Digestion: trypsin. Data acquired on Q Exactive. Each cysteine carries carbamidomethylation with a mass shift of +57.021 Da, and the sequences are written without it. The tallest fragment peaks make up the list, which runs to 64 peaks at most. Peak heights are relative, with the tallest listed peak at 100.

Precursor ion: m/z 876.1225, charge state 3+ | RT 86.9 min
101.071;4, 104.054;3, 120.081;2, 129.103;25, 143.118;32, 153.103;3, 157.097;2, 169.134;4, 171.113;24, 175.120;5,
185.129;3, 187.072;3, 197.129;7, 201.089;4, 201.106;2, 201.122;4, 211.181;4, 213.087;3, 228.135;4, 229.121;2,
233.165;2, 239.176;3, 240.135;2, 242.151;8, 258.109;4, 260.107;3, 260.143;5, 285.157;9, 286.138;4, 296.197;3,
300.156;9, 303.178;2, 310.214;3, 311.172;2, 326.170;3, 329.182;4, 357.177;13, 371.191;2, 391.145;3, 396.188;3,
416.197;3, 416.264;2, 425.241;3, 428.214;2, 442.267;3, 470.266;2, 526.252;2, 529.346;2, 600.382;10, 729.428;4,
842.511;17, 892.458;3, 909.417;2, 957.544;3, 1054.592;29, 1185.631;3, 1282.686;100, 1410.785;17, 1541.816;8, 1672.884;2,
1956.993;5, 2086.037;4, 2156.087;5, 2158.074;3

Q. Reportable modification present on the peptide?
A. No.

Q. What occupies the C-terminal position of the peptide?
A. R = arginine.

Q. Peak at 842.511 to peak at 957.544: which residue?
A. With a residue mass of 115.027, aspartate (D) matches the gap of 115.033.

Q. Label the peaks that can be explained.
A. 175.120 is y1 +R, 303.178 is y2 +Q, 416.264 is y3 +L, 529.346 is y4 +L, 600.382 is y5 +A, 729.428 is y6 +E, 842.511 is y7 +L, 957.544 is y8 +D, 1054.592 is y9 +P, 1185.631 is y10 +M, 1282.686 is y11 +P, 1410.785 is y12 +K, 1541.816 is y13 +M, 1956.993 is y17, 2086.037 is y18 +E, 171.113 is b2 +GL, 242.151 is b3 +A, 357.177 is b4 +D, 470.266 is b5 +L, 892.458 is y15-NH3(2+), 153.103 is b2-H2O, 143.118 is a2, 329.182 is a4, 442.267 is a5, 129.103 is int. GV-CO, 157.097 is int. GV, 185.129 is int. LA, 187.072 is int. AD, 201.089 is int. AE, 201.122 is int. DL-CO, 213.087 is int. PD, 228.135 is int. VQ, 229.121 is int. DL, 258.109 is int. AEG, 260.107 is int. QM, 260.143 is int. MK, 285.157 is int. GVQ, 286.138 is int. EGV, 300.156 is int. LAD, 326.170 is int. PDL, 371.191 is int. ADLA, 391.145 is int. QMM, 416.197 is int. GVQM, 526.252 is int. PDLEA, 101.071 is immonium Q, 104.054 is immonium M

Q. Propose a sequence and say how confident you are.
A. GLADLAEGVQMMKPMPDLEALLQR [high]

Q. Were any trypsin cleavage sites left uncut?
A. The peptide contains none.

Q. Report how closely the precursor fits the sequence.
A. With a calculated m/z of 876.1182, the error comes to +4.9 ppm.

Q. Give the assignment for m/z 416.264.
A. The ion observed at m/z 416.264 is y3. It represents the last 3 residues (LQR), charge 1+.

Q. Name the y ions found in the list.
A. y1, y2, y3, y4, y5, y6, y7, y8, y9, y10, y11, y12, y13, y17 and y18.